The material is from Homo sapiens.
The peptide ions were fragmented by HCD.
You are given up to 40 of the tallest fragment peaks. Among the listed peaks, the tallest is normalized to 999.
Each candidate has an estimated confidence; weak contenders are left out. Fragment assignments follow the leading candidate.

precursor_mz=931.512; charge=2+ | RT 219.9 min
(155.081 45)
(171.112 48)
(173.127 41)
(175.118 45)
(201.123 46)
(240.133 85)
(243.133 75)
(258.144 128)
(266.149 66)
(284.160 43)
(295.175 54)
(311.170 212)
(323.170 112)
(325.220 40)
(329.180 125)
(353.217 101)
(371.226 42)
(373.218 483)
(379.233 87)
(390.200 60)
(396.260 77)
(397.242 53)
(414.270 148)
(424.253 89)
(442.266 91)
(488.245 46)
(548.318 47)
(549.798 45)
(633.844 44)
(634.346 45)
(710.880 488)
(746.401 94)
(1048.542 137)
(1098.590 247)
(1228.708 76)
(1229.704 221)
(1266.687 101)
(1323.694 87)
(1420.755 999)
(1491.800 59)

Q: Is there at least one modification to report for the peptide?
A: No, none.

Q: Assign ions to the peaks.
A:
175.118  y1
373.218  y3
488.245  y4
1098.590  y9
549.798  y9++
1266.687  y11
633.844  y11++
1323.694  y12
1420.755  y13
710.880  y13++
1491.800  y14
746.401  y14++
171.112  b2
258.144  b3
371.226  b4
442.266  b5
240.133  b3-H2O
353.217  b4-H2O
424.253  b5-H2O
414.270  a5
155.081  internal-PG
173.127  internal-LS-CO
201.123  internal-LS
266.149  internal-PAP
323.170  internal-APGP
634.346  y11++ M+1

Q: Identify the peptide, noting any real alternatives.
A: GLSLAPGPAPTWLLDPTR (0.99)

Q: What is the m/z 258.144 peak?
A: The annotation at m/z 258.144 is b3, which stands for the first 3 residues (GLS), charge 1+.

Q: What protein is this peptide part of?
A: Exosome complex component MTR3 (EXOSC6, Q5RKV6), residues 184 to 201.

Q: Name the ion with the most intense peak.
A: That peak, m/z 1420.755, is y13: the last 13 residues (PGPAPTWLLDPTR), charge 1+.